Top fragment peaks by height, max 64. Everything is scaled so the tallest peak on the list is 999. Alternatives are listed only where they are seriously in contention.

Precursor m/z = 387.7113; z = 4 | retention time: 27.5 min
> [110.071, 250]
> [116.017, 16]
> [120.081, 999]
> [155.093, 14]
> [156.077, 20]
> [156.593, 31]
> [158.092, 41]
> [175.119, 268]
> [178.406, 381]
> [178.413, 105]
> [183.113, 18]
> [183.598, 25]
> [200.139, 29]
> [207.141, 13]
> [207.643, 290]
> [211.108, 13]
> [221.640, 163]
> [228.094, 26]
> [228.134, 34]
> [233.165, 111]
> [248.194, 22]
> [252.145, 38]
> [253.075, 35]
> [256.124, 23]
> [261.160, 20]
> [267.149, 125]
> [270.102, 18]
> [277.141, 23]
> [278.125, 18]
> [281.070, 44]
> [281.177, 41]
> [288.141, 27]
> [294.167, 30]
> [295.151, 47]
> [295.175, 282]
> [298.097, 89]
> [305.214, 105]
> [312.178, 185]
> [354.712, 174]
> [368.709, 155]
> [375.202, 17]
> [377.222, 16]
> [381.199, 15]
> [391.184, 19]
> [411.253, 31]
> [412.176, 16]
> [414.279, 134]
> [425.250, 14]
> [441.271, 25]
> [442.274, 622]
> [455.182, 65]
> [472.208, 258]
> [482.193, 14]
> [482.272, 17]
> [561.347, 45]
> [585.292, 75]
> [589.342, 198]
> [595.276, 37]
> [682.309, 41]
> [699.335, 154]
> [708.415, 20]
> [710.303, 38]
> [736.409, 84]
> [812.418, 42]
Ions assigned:
120.081,immonium F
442.274,b1
295.175,b2++
175.119,y1
472.208,y3
110.071,immonium H
589.342,b2
312.178,y2
221.640,b1++
368.709,b3++
699.335,y5
414.279,a1
233.165,internal-FI-CO
305.214,intact tag
298.097,internal-C(cam)H
736.409,b3
585.292,y4
455.182,y3-NH3
295.151,y2-NH3
561.347,a2
812.418,y6
682.309,y5-NH3
158.092,y1-NH3
228.134,internal-IN
156.593,y2++
294.167,y2-H2O
200.139,internal-IN-CO
228.094,y3-NH3++
261.160,internal-FI
708.415,a3
270.102,internal-C(cam)H-CO
375.202,internal-FIN
482.272,b5++
425.250,b4++
Best candidate: (tmtpro)-HFFINIC(cam)HR - confident
Chemical formula: C65[13C]7H107N19[15N]2O15S | Precursor mass error: +0.6 ppm | Bonds covered: 8 of 8 | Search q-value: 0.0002 | Taxon: Homo sapiens

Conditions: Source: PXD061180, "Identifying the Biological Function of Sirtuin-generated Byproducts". The sample was sourced from Homo sapiens. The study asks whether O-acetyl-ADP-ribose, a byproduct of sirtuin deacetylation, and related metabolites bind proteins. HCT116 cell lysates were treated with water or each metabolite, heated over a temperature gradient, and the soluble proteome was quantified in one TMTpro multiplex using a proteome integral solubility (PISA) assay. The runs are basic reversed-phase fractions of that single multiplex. The sample: strain: HCT116; material: cell lysate; extract: soluble fraction after 48-58 °C heat gradient; multiplexed treatments: water control, O-acetyl-ADP-ribose, ADP-ribose, nicotinamide, NAD, AMP (1 mM each). Proteolysis was carried out with trypsin. The instrument in this experiment was Orbitrap Fusion Lumos; ions were fragmented by HCD.